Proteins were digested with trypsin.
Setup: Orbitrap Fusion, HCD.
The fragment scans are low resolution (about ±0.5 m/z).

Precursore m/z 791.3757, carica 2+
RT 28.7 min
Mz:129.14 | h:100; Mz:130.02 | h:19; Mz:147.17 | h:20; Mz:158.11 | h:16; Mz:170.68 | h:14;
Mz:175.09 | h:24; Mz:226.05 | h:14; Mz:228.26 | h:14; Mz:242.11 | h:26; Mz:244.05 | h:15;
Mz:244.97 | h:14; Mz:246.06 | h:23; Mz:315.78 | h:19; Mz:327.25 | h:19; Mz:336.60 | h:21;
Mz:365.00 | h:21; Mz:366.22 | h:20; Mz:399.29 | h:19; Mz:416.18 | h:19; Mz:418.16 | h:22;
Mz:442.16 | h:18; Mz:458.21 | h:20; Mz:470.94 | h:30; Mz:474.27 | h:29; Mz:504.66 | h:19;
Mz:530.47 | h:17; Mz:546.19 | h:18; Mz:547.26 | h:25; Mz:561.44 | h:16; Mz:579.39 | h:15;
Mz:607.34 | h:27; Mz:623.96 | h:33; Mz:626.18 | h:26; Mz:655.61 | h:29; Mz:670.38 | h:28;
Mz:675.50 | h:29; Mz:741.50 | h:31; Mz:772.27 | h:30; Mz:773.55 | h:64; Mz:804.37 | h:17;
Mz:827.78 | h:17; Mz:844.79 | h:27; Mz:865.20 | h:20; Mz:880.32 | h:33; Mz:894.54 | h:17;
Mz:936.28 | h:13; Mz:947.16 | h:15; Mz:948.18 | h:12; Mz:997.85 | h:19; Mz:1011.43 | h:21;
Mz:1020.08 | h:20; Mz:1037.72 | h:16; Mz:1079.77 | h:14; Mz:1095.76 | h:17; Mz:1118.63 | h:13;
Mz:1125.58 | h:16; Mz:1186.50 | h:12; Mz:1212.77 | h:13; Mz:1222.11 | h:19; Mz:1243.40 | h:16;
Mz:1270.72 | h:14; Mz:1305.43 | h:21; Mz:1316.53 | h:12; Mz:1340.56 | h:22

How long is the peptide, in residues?
Its length is 15 residues.

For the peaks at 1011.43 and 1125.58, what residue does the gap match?
Taking the difference yields 114.15, in agreement with asparagine (N), residue mass 114.04.

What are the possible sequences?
{"QLAGSNMSTLEESSK": "highly likely"}

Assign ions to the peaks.
| m/z | ion |
|---|---|
| 129.14 | y(1)-H2O |
| 880.32 | y(8) |
| 772.27 | b(8)-NH3 |
| 242.11 | b(2) |
| 1340.56 | y(13) |
| 1011.43 | y(9) |
| 147.17 | y(1) |
| 1243.40 | b(12)-H2O |
| 1125.58 | y(10) |
| 579.39 | y(5) |

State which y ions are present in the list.
y1, y5, y8, y9, y10 and y13.

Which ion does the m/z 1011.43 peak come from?
mz=1011.43; ion=y(9); description=the last 9 residues (MSTLEESSK), charge 1+

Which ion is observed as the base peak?
Peak m/z 129.14 -> y(1)-H2O: the last residue (K), charge 1+ after loss of water.